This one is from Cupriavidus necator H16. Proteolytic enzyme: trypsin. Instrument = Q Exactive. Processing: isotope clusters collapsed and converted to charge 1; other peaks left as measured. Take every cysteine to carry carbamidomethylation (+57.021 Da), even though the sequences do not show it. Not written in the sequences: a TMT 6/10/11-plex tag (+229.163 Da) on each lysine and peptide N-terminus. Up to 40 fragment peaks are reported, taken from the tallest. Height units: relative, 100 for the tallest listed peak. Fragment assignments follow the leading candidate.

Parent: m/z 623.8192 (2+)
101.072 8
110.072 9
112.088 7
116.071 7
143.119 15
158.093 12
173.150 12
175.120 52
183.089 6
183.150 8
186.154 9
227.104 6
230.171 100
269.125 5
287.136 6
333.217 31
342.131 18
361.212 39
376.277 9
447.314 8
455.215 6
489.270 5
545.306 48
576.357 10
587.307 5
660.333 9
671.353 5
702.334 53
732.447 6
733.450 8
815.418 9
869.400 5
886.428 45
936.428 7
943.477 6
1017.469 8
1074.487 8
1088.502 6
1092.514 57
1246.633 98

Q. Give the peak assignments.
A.
whole tag: 230.171
precursor: 1246.633
b4: 702.334
y1: 175.120
y4: 545.306
y7: 886.428
b1: 361.212
a1: 333.217
int. PED: 342.131
y1-17: 158.093
y5: 660.333
b5: 815.418
Imm-Q: 101.072
Imm-R-17: 112.088
int. PE: 227.104
int. PEDI: 455.215
b6: 943.477
y2-17: 287.136
y7-17: 869.400
b3: 587.307

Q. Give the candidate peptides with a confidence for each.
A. MPEDIQER
P(correct): 0.99

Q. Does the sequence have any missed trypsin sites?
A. Missed cleavages: none.

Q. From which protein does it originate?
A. Uracil phosphoribosyltransferase (upp, A0AAE5ZLC1), residues 137 to 144.

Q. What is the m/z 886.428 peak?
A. The annotation at m/z 886.428 is y7, which stands for the last 7 residues (PEDIQER), charge 1+.